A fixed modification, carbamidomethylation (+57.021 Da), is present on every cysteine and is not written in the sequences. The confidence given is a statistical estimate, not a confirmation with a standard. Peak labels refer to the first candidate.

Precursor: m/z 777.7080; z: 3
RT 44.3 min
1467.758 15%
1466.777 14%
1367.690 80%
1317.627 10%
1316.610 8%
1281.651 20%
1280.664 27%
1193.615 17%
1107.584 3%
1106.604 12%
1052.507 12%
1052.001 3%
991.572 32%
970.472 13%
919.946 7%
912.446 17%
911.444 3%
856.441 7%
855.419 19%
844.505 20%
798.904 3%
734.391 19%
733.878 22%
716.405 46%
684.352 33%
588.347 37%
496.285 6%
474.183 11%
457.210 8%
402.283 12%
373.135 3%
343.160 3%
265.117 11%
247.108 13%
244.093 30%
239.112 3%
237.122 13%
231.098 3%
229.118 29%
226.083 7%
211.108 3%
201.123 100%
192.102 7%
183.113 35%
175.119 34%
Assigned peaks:
y1	175.119
a2	201.123
b2-H2O	211.108
EN-H2O internal	226.083
b2	229.118
TE internal	231.098
YT-CO internal	237.122
EN internal	244.093
YT-H2O internal	247.108
YT internal	265.117
NEV internal	343.160
ENE internal	373.135
y3	402.283
TENE internal	474.183
y8++	496.285
y5	588.347
y12++	684.352
y6	716.405
y13++	733.878
y7	844.505
y15++	855.419
y16-NH3++	911.444
y16++	919.946
y17++	970.472
y8	991.572
y18++	1052.001
y9	1106.604
y10	1193.615
y11	1280.664
y12	1367.690
y13	1466.777
Possible sequences:
1) EVYTENEVSSSDFKQGEVKR: high
Modifications: none
Molecular formula: C99H155N27O38
Calculated monoisotopic mass: 2330.1026 Da
Error: -0.2 ppm
Intensity explained: 80%
Cleavages seen: 15 of 19
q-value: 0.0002
Neutral mass: 2330.102 Da
Order not fixed by the main ion series: E1-V2, N6-E7, G16-E17, V18-K19

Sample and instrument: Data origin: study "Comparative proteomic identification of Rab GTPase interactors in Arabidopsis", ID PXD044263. The material is from Arabidopsis thaliana. Conditions of this sample: strain: Col-0; material: roots; treatment: naphthyl acetic acid; dose: 5 µM; time: 3 days after treatment (17 days growth); medium: 0.3x Murashige and Skoog, 1% sucrose, liquid; extract: anti-GFP co-immunoprecipitation of crosslinked microsomes. Enzymatic digestion was performed using trypsin. Spectra from Q Exactive.